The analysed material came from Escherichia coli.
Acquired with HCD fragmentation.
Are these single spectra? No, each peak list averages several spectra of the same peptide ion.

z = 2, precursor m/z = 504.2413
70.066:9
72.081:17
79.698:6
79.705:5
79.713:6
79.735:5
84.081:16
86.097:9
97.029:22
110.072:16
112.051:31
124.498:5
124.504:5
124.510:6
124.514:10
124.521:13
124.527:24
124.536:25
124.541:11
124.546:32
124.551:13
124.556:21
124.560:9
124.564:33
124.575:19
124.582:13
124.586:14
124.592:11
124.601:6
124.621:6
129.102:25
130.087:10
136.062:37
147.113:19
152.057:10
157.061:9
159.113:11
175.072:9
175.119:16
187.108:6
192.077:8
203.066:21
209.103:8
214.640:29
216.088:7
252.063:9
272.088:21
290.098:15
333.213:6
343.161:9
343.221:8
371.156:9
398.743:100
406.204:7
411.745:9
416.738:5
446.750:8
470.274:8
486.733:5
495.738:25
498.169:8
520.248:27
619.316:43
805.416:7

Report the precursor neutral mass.
Neutral mass = 2 × (m/z − 1.00728) = 1006.468 Da.

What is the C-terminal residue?
Arginine, symbol R.

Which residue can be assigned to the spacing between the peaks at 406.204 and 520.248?
Taking the difference yields 114.044, in agreement with asparagine (N), residue mass 114.043.

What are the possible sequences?
SDSVVNSGSR (very high, 99%)

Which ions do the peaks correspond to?
immonium V 72.081
a(2) 175.072
y(1) 175.119
b(2) 203.066
b(3)-H2O 272.088
b(3) 290.098
b(4)-H2O 371.156
y(4) 406.204
y(5) 520.248
y(6) 619.316
y(8) 805.416

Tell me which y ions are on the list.
y1, y4, y5, y6 and y8.